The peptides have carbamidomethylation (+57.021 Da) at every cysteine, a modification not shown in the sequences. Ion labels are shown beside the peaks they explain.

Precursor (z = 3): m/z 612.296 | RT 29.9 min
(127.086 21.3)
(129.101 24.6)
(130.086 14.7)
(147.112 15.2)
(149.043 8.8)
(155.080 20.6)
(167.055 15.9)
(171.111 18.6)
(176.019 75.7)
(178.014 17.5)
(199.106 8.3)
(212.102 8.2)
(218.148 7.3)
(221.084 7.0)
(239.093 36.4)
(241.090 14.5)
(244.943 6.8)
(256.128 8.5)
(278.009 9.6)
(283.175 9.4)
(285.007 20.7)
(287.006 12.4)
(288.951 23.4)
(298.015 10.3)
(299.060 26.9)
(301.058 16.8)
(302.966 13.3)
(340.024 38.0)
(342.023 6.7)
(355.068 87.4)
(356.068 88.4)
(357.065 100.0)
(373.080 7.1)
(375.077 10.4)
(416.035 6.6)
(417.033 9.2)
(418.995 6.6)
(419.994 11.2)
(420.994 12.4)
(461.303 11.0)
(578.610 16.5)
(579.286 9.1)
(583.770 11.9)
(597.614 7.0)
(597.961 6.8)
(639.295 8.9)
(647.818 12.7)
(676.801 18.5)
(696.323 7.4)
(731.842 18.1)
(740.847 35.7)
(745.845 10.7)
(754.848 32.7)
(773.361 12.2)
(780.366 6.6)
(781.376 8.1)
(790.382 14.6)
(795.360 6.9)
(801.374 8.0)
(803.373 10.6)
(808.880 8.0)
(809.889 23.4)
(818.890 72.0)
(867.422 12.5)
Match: no peptide assigned

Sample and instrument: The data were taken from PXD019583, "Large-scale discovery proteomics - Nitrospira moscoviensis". Sampled organism(s): Nitrospira moscoviensis. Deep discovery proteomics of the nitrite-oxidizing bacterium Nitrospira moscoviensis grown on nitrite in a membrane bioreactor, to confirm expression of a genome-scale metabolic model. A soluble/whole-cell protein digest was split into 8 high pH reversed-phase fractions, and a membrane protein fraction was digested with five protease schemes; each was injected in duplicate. Experimental condition: run type: fraction series; strain: M-1; genome: NZ_CP011801.1; material: cells; medium: NOB mineral salts medium with nitrite; setting: membrane bioreactor, steady state; extract: soluble protein fraction, high pH reversed-phase fractionated; fraction: high pH fraction 4. The peptides result from digestion with trypsin. Mass spectrometer used: Q Exactive.